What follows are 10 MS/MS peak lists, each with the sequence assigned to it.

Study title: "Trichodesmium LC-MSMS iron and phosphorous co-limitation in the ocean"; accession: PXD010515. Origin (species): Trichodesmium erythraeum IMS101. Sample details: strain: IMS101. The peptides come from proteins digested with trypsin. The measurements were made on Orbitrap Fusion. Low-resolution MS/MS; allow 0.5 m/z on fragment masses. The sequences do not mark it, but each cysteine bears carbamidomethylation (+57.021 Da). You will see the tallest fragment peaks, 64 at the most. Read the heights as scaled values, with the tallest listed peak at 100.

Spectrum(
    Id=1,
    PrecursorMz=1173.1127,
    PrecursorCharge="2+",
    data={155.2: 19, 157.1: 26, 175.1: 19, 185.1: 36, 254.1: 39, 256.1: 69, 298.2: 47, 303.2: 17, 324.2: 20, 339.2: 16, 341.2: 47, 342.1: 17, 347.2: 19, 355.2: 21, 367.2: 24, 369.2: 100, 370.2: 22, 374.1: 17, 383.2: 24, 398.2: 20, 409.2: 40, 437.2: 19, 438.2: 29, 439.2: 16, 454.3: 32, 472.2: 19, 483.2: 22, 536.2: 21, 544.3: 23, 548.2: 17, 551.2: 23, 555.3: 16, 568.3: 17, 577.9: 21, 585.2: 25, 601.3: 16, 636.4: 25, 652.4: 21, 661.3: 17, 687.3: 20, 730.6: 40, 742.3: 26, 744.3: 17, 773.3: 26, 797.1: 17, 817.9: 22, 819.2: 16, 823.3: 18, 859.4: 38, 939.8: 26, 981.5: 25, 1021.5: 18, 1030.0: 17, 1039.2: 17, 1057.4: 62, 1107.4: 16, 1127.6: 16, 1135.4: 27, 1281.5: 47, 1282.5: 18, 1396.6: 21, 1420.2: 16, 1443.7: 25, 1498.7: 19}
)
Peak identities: 157.1 [a2], 185.1 [b2], 298.2 [b3], 303.2 [y3], 341.2 [a4], 369.2 [b4], 370.2 [b4 isotope], 454.3 [a5], 636.4 [b7], 652.4 [y6], 981.5 [y9], 1281.5 [y12], 1282.5 [y12 isotope], 1396.6 [y13]
Peptide candidates:
- IAIALPGVITDGGWNQSGYEGVK 90%
Modified residues: none | Theoretical neutral mass: 2344.2063 Da | Source protein: Basic membrane lipoprotein (Tery_3674, Q10YD9) | Precursor neutral mass: 2344.211 Da | Residues whose order the peaks leave open: I1-A2, L5-G7, V8-T10, G12-W14, N15-S17, G18-E20, G21-K23

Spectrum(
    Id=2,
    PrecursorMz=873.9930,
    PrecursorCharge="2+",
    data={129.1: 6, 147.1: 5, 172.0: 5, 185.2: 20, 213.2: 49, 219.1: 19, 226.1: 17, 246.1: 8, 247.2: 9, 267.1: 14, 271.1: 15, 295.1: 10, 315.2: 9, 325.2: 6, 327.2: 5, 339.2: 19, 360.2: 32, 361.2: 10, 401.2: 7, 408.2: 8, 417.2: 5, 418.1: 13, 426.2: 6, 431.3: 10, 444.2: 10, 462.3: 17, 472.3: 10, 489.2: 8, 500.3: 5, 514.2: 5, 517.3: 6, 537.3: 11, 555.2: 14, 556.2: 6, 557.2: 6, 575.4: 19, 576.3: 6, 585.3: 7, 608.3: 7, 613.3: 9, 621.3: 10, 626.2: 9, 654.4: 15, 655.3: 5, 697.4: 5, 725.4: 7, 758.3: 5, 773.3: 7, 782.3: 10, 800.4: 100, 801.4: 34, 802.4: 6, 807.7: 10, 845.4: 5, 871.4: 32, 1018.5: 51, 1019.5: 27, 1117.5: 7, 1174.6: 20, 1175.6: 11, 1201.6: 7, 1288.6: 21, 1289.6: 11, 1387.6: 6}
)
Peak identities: 129.1 [y1-H2O], 147.1 [y1], 185.2 [a2], 213.2 [b2], 246.1 [y2], 360.2 [b3], 361.2 [b3 isotope], 431.3 [a4], 444.2 [y4-H2O], 462.3 [y4], 555.2 [b5-H2O], 557.2 [y5-H2O], 575.4 [y5], 576.3 [y5 isotope], 613.3 [b6-NH3], 782.3 [y7-H2O], 800.4 [y7], 801.4 [y7 isotope], 871.4 [y8], 1018.5 [y9], 1019.5 [y9 isotope], 1117.5 [y10], 1174.6 [y11], 1175.6 [y11 isotope], 1288.6 [y12], 1289.6 [y12 isotope], 1387.6 [y13]
Peptide candidates:
- LVFVNGVFAPQLSEVK 99%
Modified residues: none | Theoretical neutral mass: 1745.9716 Da | Source protein: FeS assembly protein SufD (Tery_4357, Q10WM5) | Precursor neutral mass: 1745.971 Da | Residues whose order the peaks leave open: L1-V2, P10-Q11, S13-E14

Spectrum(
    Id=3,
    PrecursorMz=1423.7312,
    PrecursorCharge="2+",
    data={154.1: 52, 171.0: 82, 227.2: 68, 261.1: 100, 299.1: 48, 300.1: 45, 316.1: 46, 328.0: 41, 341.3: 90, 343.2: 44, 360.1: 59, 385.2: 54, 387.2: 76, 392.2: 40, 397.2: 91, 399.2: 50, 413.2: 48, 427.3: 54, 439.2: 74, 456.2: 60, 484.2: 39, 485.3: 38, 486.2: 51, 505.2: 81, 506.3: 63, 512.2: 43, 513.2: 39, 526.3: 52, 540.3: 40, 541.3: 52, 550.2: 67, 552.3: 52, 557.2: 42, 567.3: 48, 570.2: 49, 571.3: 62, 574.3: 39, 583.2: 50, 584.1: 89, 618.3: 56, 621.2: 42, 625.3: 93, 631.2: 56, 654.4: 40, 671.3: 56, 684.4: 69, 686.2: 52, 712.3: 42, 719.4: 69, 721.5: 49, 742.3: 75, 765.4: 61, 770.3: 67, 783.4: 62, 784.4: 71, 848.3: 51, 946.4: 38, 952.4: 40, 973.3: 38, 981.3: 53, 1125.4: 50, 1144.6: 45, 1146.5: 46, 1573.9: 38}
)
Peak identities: 227.2 [b2], 261.1 [y2], 392.2 [y3], 397.2 [b4], 505.2 [y4], 526.3 [b5], 618.3 [y5], 712.3 [b7], 719.4 [y6], 783.4 [b8], 1125.4 [y20 2+ or b11-H2O]
Peptide candidates:
- IIVAEADAVNFACNAVNINQTIIMNK 90%
Modified residues: only the fixed ones | Theoretical neutral mass: 2845.4466 Da | Source protein: ornithine cyclodeaminase (Tery_4659, Q10VU6) | Precursor neutral mass: 2845.448 Da | Residues whose order the peaks leave open: V3-A4, A6-D7, V9-Q20, N25-K26

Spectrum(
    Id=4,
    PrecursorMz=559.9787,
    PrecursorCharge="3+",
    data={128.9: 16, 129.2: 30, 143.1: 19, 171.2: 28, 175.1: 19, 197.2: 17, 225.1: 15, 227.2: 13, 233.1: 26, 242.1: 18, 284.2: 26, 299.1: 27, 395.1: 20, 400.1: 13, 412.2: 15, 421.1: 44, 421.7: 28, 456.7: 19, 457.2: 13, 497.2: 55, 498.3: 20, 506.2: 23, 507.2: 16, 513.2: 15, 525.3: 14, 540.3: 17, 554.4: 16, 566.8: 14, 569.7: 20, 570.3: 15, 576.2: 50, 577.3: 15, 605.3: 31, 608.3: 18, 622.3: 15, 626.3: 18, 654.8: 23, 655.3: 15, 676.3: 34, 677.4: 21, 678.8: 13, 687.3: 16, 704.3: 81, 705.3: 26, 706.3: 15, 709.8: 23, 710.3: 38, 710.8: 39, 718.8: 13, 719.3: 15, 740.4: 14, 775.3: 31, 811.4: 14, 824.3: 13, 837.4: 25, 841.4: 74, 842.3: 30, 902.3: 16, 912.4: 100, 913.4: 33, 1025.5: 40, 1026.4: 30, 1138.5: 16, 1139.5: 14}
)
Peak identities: 175.1 [y1], 225.1 [b2-NH3], 242.1 [b2], 421.1 [y7 2+], 456.7 [y8 2+], 513.2 [y9 2+], 540.3 [b5], 569.7 [y10 2+], 576.2 [y5], 577.3 [y5 isotope], 626.3 [y11 2+], 654.8 [y12 2+], 687.3 [y6-NH3], 704.3 [y6], 705.3 [y6 isotope], 719.3 [y13 2+], 775.3 [y14 2+], 824.3 [y7-NH3], 837.4 [b8], 841.4 [y7], 842.3 [y7 isotope], 912.4 [y8], 913.4 [y8 isotope], 1025.5 [y9], 1026.4 [y9 isotope], 1138.5 [y10], 1139.5 [y10 isotope]
Peptide candidates:
- KLQGLLIAHQCSGPR 99%
Modified residues: only the fixed ones | Theoretical neutral mass: 1676.9144 Da | Source protein: Methyl-accepting chemotaxis sensory transducer with GAF sensor (Tery_0715, Q118C6) | Precursor neutral mass: 1676.914 Da | Residues whose order the peaks leave open: C11-P14

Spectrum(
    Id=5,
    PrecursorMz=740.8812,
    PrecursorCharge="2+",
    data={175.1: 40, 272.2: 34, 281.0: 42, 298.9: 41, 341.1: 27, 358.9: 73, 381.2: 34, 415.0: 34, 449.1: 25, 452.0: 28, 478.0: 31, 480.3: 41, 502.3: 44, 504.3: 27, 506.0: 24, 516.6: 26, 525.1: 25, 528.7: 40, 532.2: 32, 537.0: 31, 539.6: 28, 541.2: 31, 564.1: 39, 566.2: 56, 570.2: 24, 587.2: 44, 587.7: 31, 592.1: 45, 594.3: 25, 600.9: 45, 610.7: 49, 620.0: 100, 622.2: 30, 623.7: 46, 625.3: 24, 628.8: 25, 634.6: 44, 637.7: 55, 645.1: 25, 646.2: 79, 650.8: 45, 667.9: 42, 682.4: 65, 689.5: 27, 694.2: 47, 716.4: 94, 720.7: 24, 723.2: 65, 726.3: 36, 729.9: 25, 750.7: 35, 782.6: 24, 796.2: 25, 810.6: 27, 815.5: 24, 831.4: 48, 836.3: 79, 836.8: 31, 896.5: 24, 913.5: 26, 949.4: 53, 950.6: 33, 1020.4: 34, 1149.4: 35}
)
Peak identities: 175.1 [y1], 272.2 [y2], 480.3 [y4], 504.3 [a5], 532.2 [b5], 594.3 [y5], 645.1 [b6], 723.2 [y6], 836.3 [y7], 949.4 [y8], 950.6 [y8 isotope], 1020.4 [y9], 1149.4 [y10]
Peptide candidates:
- IAM(ox)EAILENAHPR 99%
Modified residues: oxidation on M3 | Theoretical neutral mass: 1479.7504 Da | Source protein: Methyltransferase type 11 (Tery_4441, Q10WE6) | Precursor neutral mass: 1479.748 Da | Residues whose order the peaks leave open: I1-M3, A10-H11

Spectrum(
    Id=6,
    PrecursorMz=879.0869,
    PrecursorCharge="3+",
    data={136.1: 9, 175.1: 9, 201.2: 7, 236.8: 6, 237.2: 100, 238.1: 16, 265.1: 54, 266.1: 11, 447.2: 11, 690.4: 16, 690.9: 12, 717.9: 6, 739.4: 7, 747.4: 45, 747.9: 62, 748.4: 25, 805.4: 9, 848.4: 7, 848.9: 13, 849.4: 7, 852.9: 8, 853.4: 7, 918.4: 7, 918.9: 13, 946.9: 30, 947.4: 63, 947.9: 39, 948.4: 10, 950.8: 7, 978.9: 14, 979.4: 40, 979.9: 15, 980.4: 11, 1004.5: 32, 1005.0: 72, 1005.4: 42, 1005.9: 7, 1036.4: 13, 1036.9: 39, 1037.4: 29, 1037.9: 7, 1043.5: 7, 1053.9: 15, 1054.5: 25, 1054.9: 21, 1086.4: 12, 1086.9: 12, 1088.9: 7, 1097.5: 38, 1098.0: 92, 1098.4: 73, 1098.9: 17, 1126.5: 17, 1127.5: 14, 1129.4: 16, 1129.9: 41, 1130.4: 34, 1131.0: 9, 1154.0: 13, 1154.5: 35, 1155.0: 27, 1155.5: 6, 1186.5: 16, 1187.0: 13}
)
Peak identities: 136.1 [Imm-Y], 175.1 [y1], 237.2 [a2], 265.1 [b2], 447.2 [b4-H2O], 690.4 [y11 2+], 747.9 [y12 2+], 805.4 [y13 2+], 848.4 [y14 2+], 950.8 [y16 2+], 979.4 [y17 2+], 1036.9 [y18 2+], 1086.4 [y19 2+], 1126.5 [y9], 1127.5 [y9 isotope], 1129.9 [y20 2+], 1186.5 [y21 2+]
Peptide candidates:
- TYISVDGGM(ox)SDNPRPITYQSVYR 99%
Modified residues: oxidation on M9 | Theoretical neutral mass: 2634.2384 Da | Source protein: Diaminopimelate decarboxylase (lysA, Q112C4) | Precursor neutral mass: 2634.239 Da | Residues whose order the peaks leave open: T1-Y2, G8-M9, P13-R14, P15-Y22

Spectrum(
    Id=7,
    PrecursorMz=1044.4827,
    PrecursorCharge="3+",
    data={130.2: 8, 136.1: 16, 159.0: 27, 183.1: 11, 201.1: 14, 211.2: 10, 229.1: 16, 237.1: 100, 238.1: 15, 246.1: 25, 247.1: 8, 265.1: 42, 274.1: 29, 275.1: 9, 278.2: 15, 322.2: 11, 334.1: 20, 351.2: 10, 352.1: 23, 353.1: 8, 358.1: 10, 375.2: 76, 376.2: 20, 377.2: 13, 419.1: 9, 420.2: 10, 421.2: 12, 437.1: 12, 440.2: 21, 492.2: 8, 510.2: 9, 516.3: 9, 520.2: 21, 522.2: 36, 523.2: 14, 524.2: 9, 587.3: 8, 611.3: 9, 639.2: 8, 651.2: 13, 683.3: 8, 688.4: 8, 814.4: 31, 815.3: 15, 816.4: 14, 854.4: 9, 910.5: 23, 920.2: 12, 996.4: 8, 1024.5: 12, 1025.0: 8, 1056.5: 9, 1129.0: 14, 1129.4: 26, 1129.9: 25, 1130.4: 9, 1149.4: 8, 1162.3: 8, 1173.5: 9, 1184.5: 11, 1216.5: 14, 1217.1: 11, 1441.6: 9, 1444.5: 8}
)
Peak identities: 130.2 [y1-NH3], 136.1 [Imm-Y], 159.0 [Imm-W], 237.1 [a2], 265.1 [b2], 278.2 [y2], 334.1 [b3-H2O], 352.1 [b3], 353.1 [b3 isotope], 358.1 [y3-NH3], 375.2 [y3], 376.2 [y3 isotope], 510.2 [a4], 520.2 [b4-H2O], 522.2 [y4], 523.2 [y4 isotope], 651.2 [y5], 683.3 [b5-H2O], 814.4 [y6], 815.3 [y6 isotope], 1024.5 [y17 2+], 1056.5 [y8], 1129.4 [y19 2+], 1184.5 [y9], 1216.5 [y21 2+], 1441.6 [y11]
Peptide candidates:
- TYSWYSSPLGTAFNDKEQEIYEFPMK 99%
Modified residues: none | Theoretical neutral mass: 3130.4270 Da | Source protein: Uncharacterized protein (Tery_1090, Q116W8) | Precursor neutral mass: 3130.426 Da | Residues whose order the peaks leave open: T1-Y2, W4-Y5, P8-L9, G10-D15, K16-E17, E19-I20, M25-K26

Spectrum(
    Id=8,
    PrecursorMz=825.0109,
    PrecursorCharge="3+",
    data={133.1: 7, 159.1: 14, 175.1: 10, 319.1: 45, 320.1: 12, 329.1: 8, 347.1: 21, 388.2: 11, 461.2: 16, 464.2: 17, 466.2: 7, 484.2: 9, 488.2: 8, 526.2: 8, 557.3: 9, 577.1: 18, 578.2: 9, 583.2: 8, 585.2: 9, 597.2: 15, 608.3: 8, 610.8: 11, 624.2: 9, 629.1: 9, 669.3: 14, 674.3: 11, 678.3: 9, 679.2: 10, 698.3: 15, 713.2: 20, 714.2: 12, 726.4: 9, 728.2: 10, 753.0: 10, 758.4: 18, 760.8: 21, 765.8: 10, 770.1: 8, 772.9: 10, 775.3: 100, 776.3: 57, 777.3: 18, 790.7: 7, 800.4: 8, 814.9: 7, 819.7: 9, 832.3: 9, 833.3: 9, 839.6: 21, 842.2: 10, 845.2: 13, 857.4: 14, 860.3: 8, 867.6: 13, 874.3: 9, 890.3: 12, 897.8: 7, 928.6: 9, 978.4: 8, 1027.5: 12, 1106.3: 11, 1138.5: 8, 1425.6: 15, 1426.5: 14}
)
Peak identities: 133.1 [a1], 159.1 [Imm-W], 175.1 [y1], 319.1 [a2], 329.1 [b2-H2O], 347.1 [b2], 388.2 [y6 2+], 461.2 [b3], 464.2 [y3], 466.2 [b7-H2O 2+], 610.8 [b10 2+], 624.2 [b4], 678.3 [y5], 713.2 [y12 2+], 728.2 [b12 2+], 758.4 [y6-NH3], 775.3 [y6], 776.3 [y6 isotope], 890.3 [y7], 1106.3 [y9], 1425.6 [y12], 1426.5 [y12 isotope]
Peptide candidates:
- CWNYSTHVGDFSEDPTICER 99%
Modified residues: only the fixed ones | Theoretical neutral mass: 2472.0111 Da | Source protein: Isoleucine--tRNA ligase (ileS, Q10YK7) | Precursor neutral mass: 2472.011 Da | Residues whose order the peaks leave open: C1-W2, S5-V8, G9-D10, T16-I17, C18-E19

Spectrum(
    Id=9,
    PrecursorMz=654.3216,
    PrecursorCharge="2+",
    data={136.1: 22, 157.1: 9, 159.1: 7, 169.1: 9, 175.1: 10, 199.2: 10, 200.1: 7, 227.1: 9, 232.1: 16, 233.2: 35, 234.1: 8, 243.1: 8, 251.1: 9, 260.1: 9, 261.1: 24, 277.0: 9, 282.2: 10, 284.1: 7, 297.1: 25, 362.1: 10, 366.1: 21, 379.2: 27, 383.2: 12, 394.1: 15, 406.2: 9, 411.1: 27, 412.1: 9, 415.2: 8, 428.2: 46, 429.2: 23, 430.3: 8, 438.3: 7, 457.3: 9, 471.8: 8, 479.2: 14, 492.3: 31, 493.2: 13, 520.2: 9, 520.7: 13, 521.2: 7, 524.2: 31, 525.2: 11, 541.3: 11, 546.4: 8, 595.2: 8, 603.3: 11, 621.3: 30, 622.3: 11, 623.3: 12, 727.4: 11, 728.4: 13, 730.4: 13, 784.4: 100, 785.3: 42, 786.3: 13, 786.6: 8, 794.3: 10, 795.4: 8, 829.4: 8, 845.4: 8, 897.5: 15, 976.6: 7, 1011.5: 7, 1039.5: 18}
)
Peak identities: 136.1 [Imm-Y], 157.1 [y1-H2O], 169.1 [b2], 175.1 [y1], 232.1 [y2], 297.1 [b3], 379.2 [y3], 383.2 [a4], 394.1 [b4-NH3], 411.1 [b4], 412.1 [b4 isotope], 492.3 [y4], 493.2 [y4 isotope], 524.2 [b5], 525.2 [b5 isotope], 603.3 [y5-H2O], 621.3 [y5], 622.3 [y5 isotope], 784.4 [y6], 785.3 [y6 isotope], 897.5 [y7], 1011.5 [y8]
Peptide candidates:
- (pyro)-QGQNIYELFGR 99%
Modified residues: cyclisation to pyroglutamate on the N-terminus | Theoretical neutral mass: 1306.6306 Da | Source protein: Ribonuclease, Rne/Rng family (Tery_0483, Q118Y5) | Precursor neutral mass: 1306.629 Da | Residues whose order the peaks leave open: Q1-G2

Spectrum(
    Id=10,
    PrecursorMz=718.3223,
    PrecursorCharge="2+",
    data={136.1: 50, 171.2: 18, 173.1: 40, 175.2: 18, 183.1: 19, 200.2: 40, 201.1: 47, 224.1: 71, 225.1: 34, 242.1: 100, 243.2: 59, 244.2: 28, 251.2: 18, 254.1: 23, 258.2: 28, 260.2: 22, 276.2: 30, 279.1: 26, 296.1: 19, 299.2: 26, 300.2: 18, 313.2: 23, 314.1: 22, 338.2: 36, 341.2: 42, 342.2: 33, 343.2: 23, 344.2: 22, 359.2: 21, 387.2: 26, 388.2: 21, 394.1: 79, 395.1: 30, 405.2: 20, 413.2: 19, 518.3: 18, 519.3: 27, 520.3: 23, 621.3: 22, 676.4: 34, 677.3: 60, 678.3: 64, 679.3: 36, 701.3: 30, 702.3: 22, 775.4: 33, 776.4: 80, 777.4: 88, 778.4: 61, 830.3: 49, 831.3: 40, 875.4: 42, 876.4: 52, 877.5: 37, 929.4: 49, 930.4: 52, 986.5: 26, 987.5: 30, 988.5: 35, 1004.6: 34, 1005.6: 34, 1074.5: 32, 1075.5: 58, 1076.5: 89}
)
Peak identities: 175.2 [y1], 251.2 [a2], 279.1 [b2], 338.2 [y2], 394.1 [b3], 395.1 [b3 isotope], 701.3 [y5], 830.3 [y6], 929.4 [y7]
Peptide candidates:
- YDDIVESFEYR 90%
Modified residues: none | Theoretical neutral mass: 1434.6303 Da | Source protein: CinA-like protein (Tery_2662, Q111G9) | Precursor neutral mass: 1434.630 Da | Residues whose order the peaks leave open: Y1-D2, S7-E9